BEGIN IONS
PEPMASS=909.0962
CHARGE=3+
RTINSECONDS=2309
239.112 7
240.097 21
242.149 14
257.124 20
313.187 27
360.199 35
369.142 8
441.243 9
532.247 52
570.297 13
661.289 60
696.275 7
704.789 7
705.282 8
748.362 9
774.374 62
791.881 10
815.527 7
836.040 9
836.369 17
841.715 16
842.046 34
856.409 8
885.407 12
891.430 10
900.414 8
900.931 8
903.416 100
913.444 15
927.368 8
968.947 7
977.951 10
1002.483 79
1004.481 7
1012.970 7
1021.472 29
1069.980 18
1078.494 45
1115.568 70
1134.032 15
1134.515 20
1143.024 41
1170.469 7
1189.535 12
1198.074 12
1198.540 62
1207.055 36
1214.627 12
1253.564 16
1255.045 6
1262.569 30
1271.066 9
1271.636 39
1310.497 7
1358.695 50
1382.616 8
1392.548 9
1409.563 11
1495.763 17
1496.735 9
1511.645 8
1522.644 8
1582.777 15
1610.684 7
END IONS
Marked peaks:
903.416  y8
1002.483  y9
1115.568  y10
774.374  y7
1198.540  y22-NH3(2+)
661.289  y6
532.247  y5
1358.695  y13
1078.494  y20(2+)
1143.024  y21(2+)
1271.636  y12
1207.055  y22(2+)
360.199  y3
1262.569  y23-NH3(2+)
1021.472  y19(2+)
313.187  b3
1134.515  y21-NH3(2+)
257.124  QQ internal
1069.980  y20-NH3(2+)
1495.763  y14
913.444  y17(2+)
1582.777  y15
1134.032  y21-H2O(2+)
242.149  LQ internal
570.297  b5
1214.627  y11
885.407  y8-H2O
791.881  y15(2+)
977.951  y18(2+)
441.243  b4
1271.066  y23(2+)
856.409  y16(2+)
900.414  b8
1511.645  b14
1610.684  b15
1012.970  y19-NH3(2+)
968.947  y18-H2O(2+)
Assignment: ALQQENSENESHSGVLVELEGDNAR, secure
Modifications: none
Chemical formula: C110H177N35O46
Bond coverage: 20 of 24
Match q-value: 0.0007
Measured neutral mass: 2724.267 Da
Termini: one end was not made by the enzyme

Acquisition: Enzymatic digestion was performed using trypsin. Which instrument and fragmentation? Orbitrap Fusion and HCD.